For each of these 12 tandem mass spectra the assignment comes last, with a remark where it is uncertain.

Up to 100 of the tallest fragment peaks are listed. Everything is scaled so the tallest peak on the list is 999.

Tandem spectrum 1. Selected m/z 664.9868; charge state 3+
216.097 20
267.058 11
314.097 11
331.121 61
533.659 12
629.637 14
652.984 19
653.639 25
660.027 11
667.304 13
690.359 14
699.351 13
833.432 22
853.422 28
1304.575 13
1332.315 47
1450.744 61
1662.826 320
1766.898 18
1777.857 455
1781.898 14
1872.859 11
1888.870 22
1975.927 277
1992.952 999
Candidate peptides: {"SQDPDVHFK[hydroxyisobutyryl]YIQAAC[Carbamidomethyl]K": "weak"}
Assigned peaks: b2 216.097 | b3-NH3 314.097 | b3 331.121 | y6 690.359 | y7 853.422 | y11 1450.744 | y13 1662.826 | y14 1777.857 | y15-NH3 1888.870 | p 1992.952

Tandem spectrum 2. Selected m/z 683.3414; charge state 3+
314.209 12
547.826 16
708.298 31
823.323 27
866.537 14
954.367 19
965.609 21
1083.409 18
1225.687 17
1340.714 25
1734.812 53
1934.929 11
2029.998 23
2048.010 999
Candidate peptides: {"IK[Lactyl]VEKPVVEMDGDEMTR": "weak"}
Assigned peaks: b2 314.209 | b9^2 547.826 | y6 708.298 | y7 823.323 | b7 866.537 | y8 954.367 | b8 965.609 | y9 1083.409 | b10 1225.687 | b11 1340.714 | y15 1734.812 | y16 1934.929 | p 2048.010

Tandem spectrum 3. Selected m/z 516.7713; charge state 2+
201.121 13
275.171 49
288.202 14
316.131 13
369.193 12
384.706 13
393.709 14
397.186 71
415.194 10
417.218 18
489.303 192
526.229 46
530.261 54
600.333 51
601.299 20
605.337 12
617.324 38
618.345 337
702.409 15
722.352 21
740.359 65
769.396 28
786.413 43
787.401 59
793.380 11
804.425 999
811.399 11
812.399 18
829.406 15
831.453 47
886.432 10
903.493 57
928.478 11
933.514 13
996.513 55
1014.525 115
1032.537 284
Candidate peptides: {"EVWEK[hydroxyisobutyryl]AGK": "strong"}
Bonds covered: 7 of 7; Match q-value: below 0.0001
Assigned peaks: a2 201.121 | y3 275.171 | int. WE 316.131 | y6-H2O^2 393.709 | b3-H2O 397.186 | b3 415.194 | y4 489.303 | b4-H2O 526.229 | int. WEK[hydroxyisobutyryl] 530.261 | y5-H2O 600.333 | int. WEK[hydroxyisobutyryl]A 601.299 | y5 618.345 | b5-H2O 740.359 | y6-H2O 786.413 | y6-NH3 787.401 | y6 804.425 | b6-H2O 811.399 | b6 829.406 | b7 886.432 | y7 903.493 | p 1032.537

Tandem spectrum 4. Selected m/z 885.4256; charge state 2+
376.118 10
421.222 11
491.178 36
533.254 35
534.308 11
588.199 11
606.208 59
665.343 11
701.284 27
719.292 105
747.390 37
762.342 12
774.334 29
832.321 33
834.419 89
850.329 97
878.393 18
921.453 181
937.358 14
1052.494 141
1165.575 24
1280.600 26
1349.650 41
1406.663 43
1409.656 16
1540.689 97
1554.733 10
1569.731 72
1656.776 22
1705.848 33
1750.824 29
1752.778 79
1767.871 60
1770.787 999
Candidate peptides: {"LSYGPEEK[hydroxyisobutyryl]DMIVM[Oxidation]R": "weak"}
Assigned peaks: y3 421.222 | y4 534.308 | y5 665.343 | b11 1349.650 | y11 1406.663 | y12 1569.731 | y13 1656.776

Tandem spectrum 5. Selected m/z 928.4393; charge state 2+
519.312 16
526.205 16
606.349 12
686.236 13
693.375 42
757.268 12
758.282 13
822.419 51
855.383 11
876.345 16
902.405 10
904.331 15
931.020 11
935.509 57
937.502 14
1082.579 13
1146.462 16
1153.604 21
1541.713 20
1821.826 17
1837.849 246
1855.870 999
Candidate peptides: {"QWNNC[Carbamidomethyl]AFLESSAK[hydroxyisobutyryl]SK": "strong"}
Bonds covered: 9 of 14; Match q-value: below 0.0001
Assigned peaks: y4 519.312 | b4-NH3 526.205 | y5 606.349 | b5-NH3 686.236 | y6 693.375 | b6-NH3 757.268 | y7 822.419 | b14^2 855.383 | b7-NH3 904.331 | y8 935.509 | y9 1082.579 | b9-NH3 1146.462 | y10 1153.604 | y13 1541.713 | p 1855.870

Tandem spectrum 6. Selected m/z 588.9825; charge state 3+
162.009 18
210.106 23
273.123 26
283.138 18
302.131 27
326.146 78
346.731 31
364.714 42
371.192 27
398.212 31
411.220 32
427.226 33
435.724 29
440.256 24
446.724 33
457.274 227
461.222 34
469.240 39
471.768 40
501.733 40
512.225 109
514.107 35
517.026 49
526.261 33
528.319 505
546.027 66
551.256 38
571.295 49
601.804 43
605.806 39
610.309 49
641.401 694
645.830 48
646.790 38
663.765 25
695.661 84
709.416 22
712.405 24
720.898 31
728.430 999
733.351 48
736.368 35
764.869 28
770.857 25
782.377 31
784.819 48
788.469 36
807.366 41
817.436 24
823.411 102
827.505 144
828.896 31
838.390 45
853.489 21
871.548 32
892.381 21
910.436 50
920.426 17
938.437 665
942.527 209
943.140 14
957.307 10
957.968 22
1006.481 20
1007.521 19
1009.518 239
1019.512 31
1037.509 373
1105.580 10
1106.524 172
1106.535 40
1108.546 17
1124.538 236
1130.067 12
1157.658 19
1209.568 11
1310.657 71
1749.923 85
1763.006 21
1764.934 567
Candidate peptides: {"TSHWPK[hydroxyisobutyryl]DVSLAPNVK": "strong"}
Bonds covered: 8 of 14; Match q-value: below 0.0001
Assigned peaks: int. APN 283.138 | b3 326.146 | y7^2 364.714 | y4-NH3 440.256 | y4 457.274 | y9^2 471.768 | b4 512.225 | y5 528.319 | b10-H2O^2 610.309 | y6 641.401 | b11-H2O^2 645.830 | y7 728.430 | b6 823.411 | y8 827.505 | b7-H2O 920.426 | b7 938.437 | y9 942.527 | a8 1009.518 | b8 1037.509 | b9-H2O 1106.524 | b9 1124.538 | p 1764.934

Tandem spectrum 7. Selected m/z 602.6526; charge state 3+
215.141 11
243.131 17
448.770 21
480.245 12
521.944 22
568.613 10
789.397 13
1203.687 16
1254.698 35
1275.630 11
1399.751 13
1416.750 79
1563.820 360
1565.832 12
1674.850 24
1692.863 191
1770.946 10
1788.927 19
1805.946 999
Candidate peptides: {"IEFYELDK[hydroxyisobutyryl]KEHIR": "very weak", "IEFYELDKK[hydroxyisobutyryl]EHIR": "very weak"}
Positional isomers that this scan does not fully resolve.
Assigned peaks, taking the likeliest candidate: a2 215.141 | b2 243.131 | y6^2 448.770 | y11^3 521.944 | y10 1416.750 | y11 1563.820 | y12-H2O 1674.850 | y12 1692.863 | p 1805.946

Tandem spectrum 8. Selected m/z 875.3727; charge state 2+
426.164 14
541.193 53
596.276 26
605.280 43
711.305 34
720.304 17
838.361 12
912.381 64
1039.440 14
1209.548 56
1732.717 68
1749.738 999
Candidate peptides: {"FYDDPK[Lactyl]SNDGNSYR": "weak"}
Assigned peaks: b3 426.164 | b4 541.193 | y5 596.276 | y10^2 605.280 | y6 711.305 | y12^2 720.304 | b6 838.361 | y8 912.381 | b8 1039.440 | y10 1209.548 | p 1749.738

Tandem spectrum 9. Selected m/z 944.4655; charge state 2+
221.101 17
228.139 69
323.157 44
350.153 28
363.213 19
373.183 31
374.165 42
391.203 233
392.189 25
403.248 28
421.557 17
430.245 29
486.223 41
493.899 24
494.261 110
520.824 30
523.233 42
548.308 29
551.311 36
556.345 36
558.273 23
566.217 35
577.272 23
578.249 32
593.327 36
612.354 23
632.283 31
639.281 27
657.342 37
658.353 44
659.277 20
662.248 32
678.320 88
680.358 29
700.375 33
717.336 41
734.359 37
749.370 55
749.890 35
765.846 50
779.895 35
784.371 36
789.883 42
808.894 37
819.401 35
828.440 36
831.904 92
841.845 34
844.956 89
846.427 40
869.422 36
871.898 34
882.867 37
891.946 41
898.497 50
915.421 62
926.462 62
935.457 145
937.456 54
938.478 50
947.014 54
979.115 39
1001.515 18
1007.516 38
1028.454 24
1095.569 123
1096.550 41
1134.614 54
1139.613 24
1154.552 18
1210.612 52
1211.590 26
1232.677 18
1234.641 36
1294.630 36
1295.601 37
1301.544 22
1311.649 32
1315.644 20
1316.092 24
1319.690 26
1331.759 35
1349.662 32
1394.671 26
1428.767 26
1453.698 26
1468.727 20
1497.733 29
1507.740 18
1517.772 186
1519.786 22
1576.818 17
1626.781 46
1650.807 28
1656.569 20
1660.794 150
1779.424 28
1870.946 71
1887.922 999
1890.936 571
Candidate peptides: {"NLYWTDGGSK[hydroxyisobutyryl]SVTVM[Oxidation]K": "moderate"}
Assigned peaks: b2 228.139 | b3-H2O 373.183 | b3-NH3 374.165 | b3 391.203 | y4 494.261 | b4 577.272 | y5 593.327 | b5 678.320 | y6 680.358 | y13^2 749.370 | p-H2O^2 935.457 | y10 1095.569 | y11 1210.612 | y12-NH3 1294.630 | b11 1295.601 | y12 1311.649 | b12 1394.671 | y13 1497.733 | y14 1660.794 | p 1887.922

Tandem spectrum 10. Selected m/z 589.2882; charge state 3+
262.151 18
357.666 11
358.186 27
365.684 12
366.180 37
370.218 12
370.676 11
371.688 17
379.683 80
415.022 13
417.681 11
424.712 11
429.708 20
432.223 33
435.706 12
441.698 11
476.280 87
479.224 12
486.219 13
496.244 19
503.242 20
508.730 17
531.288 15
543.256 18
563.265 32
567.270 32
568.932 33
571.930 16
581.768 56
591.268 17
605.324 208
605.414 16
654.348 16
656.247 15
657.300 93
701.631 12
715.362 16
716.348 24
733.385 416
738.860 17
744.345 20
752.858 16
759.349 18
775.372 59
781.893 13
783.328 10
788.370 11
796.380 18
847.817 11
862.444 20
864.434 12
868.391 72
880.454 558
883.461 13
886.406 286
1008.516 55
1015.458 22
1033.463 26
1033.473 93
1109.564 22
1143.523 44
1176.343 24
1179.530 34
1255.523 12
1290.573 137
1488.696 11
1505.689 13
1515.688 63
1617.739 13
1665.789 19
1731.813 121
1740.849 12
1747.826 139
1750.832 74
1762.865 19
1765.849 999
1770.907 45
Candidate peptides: {"LHEYNTQFQEK[hydroxyisobutyryl]SR": "strong"}
Bonds covered: 9 of 12; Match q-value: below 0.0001
Assigned peaks: y2 262.151 | y5-H2O^2 358.186 | b6-H2O^2 370.676 | y6-NH3^2 432.223 | y3 476.280 | y7-NH3^2 496.244 | b8-NH3^2 508.730 | b4 543.256 | y4 605.324 | b5 657.300 | y5 733.385 | b11-NH3^2 744.345 | b11^2 752.858 | b12^2 796.380 | y6-H2O 862.444 | b7-H2O 868.391 | y6 880.454 | b7 886.406 | y7 1008.516 | b8-H2O 1015.458 | b8 1033.473 | y8 1109.564 | b9-H2O 1143.523 | b10 1290.573 | p 1765.849

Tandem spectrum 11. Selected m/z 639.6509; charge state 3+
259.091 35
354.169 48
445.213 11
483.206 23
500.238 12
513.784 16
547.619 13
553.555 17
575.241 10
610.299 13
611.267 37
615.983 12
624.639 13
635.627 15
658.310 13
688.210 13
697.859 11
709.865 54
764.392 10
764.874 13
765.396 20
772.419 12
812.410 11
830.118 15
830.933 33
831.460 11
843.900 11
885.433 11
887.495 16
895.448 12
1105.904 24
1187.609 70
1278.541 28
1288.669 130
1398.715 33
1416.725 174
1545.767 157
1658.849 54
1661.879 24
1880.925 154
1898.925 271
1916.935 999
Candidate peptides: {"EELEQTYHAK[hydroxyisobutyryl]LENAR": "strong"}
Bonds covered: 7 of 14; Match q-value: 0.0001
Assigned peaks: b2 259.091 | b3-H2O 354.169 | b4-H2O 483.206 | int. ELEQ 500.238 | b5-H2O 611.267 | b10^2 658.310 | y12-NH3^2 764.874 | y7 887.495 | y9 1187.609 | y10 1288.669 | y11-H2O 1398.715 | y11 1416.725 | y12 1545.767 | y13 1658.849 | p 1916.935

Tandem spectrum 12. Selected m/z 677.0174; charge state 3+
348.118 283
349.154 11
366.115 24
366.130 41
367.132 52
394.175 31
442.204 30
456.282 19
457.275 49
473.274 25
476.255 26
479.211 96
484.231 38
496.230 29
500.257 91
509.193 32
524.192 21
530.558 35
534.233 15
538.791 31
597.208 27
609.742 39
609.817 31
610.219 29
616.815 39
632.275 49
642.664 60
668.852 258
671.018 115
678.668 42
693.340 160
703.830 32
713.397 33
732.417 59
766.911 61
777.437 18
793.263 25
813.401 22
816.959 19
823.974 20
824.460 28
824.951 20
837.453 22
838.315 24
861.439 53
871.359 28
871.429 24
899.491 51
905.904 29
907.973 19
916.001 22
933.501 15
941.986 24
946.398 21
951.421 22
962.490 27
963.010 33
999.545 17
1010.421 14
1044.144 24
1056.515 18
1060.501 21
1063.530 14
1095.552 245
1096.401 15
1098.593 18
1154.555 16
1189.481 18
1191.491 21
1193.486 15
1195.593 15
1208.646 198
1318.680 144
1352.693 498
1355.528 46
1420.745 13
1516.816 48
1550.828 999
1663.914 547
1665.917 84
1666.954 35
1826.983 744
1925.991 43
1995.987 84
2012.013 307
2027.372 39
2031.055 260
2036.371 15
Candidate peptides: {"DSYLK[hydroxyisobutyryl]QLPHFTSEHIK": "strong"}
Bonds covered: 8 of 15; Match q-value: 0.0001
Assigned peaks: b3-H2O 348.118 | b3 366.130 | int. LK[hydroxyisobutyryl]Q 456.282 | b4 479.211 | y11^2 668.852 | p-H2O^3 671.018 | b5 693.340 | y12-H2O^2 766.911 | y7 861.439 | b15^2 941.986 | y9 1095.552 | y10 1208.646 | y11-H2O 1318.680 | y12 1550.828 | y13 1663.914 | y14 1826.983

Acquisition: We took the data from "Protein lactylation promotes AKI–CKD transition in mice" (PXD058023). The biological source of the sample is Mus musculus. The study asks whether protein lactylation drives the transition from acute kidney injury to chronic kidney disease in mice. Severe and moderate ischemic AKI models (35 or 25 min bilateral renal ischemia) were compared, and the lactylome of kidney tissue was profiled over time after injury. The digesting enzyme was trypsin. Analysis was carried out on timsTOF Pro. The software merged each recognised isotope cluster into one peak at charge 1.